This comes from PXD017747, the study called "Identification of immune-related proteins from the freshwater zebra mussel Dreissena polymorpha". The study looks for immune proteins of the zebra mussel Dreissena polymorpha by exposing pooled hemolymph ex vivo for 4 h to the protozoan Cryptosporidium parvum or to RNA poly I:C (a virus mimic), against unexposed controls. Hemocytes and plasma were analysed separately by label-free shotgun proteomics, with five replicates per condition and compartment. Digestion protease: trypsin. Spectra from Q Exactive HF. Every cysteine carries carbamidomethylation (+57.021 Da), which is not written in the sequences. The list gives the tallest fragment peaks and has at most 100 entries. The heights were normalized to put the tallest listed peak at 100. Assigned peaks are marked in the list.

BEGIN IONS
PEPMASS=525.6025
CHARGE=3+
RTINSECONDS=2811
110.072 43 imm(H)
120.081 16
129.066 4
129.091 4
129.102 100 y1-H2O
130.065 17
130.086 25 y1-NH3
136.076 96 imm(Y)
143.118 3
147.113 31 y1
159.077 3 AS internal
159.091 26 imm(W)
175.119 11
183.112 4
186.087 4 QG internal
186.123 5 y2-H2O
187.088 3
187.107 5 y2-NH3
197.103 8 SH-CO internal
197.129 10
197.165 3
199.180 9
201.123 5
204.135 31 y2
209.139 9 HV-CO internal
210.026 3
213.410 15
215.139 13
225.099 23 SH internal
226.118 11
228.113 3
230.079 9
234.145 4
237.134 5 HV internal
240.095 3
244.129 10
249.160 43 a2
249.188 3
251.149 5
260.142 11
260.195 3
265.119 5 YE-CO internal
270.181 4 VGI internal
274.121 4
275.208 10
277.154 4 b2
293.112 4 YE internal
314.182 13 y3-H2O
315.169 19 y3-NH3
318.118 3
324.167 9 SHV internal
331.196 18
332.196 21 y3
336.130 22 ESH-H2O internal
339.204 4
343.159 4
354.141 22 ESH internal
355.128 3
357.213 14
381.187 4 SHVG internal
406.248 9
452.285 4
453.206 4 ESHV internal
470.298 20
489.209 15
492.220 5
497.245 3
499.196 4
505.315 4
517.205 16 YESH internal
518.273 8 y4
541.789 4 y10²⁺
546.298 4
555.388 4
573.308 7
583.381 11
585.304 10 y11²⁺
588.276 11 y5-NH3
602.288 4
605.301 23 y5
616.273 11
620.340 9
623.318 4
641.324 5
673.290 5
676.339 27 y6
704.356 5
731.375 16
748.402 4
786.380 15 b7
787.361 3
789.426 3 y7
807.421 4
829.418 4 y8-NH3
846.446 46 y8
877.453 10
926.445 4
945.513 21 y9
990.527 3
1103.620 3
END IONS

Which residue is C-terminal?
K (lysine).

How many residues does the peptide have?
14 residues in total.

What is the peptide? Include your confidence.
* IYESHVGIASWQGK: 0.99

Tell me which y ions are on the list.
y1, y2, y3, y4, y5, y6, y7, y8, y9, y10 and y11.